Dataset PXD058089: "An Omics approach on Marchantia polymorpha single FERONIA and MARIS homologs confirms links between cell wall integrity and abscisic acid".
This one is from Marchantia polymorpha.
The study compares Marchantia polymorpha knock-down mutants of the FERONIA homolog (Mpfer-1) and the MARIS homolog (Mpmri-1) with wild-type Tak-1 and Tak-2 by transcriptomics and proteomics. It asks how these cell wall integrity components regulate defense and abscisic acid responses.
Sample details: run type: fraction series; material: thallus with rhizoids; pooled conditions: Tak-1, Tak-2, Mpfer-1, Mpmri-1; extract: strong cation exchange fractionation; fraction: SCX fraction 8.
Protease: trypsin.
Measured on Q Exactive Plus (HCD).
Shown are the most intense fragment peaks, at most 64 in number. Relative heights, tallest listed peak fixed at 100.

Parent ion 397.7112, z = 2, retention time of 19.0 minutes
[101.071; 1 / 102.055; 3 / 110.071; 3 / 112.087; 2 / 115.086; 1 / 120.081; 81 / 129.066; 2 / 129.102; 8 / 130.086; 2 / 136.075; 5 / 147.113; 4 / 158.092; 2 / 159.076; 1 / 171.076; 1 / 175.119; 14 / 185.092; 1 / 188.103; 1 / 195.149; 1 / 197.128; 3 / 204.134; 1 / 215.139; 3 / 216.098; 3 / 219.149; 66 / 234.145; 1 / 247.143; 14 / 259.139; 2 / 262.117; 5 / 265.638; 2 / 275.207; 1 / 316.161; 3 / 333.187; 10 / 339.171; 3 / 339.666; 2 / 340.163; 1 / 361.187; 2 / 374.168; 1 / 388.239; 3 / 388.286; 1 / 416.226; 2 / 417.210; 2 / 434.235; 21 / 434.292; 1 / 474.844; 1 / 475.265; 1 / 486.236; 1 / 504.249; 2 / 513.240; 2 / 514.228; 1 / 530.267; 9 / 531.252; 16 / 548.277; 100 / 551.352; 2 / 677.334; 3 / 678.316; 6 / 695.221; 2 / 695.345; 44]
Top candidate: VFNTGTR 99%
Mods: none; Calculated mass: 793.4083 Da; Explained intensity: 87%; Backbone bonds with an ion: 5 of 6; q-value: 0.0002; Measured neutral mass: 793.408 Da
Explained peaks: 175.119: y1, 333.187: y3, 434.235: y4, 548.277: y5, 695.345: y6, 247.143: b2, 361.187: b3, 158.092: y1-NH3, 259.139: y2-NH3, 316.161: y3-NH3, 416.226: y4-H2O, 417.210: y4-NH3, 530.267: y5-H2O, 531.252: y5-NH3, 265.638: y5-H2O^2, 677.334: y6-H2O, 678.316: y6-NH3, 339.171: y6-H2O^2, 339.666: y6-NH3^2, 219.149: a2, 159.076: TG internal, 188.103: NT-CO internal, 216.098: NT internal, 262.117: FN internal, 374.168: NTGT internal, 112.087: immonium R-NH3, 120.081: immonium F